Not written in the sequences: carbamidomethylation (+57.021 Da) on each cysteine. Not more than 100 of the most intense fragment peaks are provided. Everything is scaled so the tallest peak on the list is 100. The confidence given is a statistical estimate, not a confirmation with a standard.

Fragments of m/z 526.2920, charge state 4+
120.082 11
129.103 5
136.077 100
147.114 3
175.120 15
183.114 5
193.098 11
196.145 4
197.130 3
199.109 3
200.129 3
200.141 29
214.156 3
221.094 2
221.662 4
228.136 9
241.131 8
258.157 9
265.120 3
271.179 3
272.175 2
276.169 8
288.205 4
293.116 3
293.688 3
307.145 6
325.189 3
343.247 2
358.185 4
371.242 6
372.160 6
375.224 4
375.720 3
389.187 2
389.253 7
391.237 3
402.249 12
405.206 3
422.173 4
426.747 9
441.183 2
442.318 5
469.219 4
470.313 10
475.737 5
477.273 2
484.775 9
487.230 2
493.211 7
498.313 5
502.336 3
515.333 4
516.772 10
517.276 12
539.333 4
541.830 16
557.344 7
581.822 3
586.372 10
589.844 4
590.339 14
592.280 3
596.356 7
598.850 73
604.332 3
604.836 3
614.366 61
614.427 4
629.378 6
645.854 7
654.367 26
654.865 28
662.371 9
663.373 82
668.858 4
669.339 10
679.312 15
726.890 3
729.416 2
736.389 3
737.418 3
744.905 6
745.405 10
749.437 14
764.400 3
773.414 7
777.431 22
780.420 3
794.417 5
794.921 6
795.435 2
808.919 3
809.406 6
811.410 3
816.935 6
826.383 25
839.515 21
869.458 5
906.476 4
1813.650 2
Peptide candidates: {"TRLVSGYENSRPININLR": 0.99}
Modified residues: none
Chemical formula: C90H152N30O28
Precursor mass error: -0.2 ppm
Explained intensity: 71%
Bond coverage: 15 of 17
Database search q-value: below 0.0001
Residues whose order the peaks leave open: T1-R2, P12-I13
Assignments:
ion	m/z
imm(Y)	136.08
y(1)	175.12
int GY-CO	193.10
int IN-CO	200.14
int GY	221.09
int IN	228.14
b(2)-NH3	241.13
b(2)	258.16
int YE-CO	265.12
y(2)-NH3	271.18
y(2)	288.21
int YE	293.12
int PIN	325.19
a(3)	343.25
int NSR	358.19
b(3)	371.24
y(3)	402.25
a(4)	442.32
b(4)	470.31
int ENSR	487.23
y(8)++	498.31
y(4)	515.33
b(5)-H2O	539.33
y(9)++	541.83
b(5)	557.34
a(6)	586.37
y(10)-H2O++	589.84
y(10)-NH3++	590.34
b(6)-H2O	596.36
y(10)++	598.85
b(6)	614.37
y(5)	629.38
y(11)-H2O++	654.37
y(11)-NH3++	654.87
y(11)++	663.37
y(12)-NH3++	736.39
y(12)++	744.91
y(12)++ iso1	745.41
a(7)	749.44
y(13)++	773.41
b(7)	777.43
b(14)++	794.42
b(14)++ iso1	794.92
y(14)++	816.94
y(7)	839.52
b(8)	906.48

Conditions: Digestion enzyme: trypsin. Acquisition: HCD on Orbitrap Exploris 480.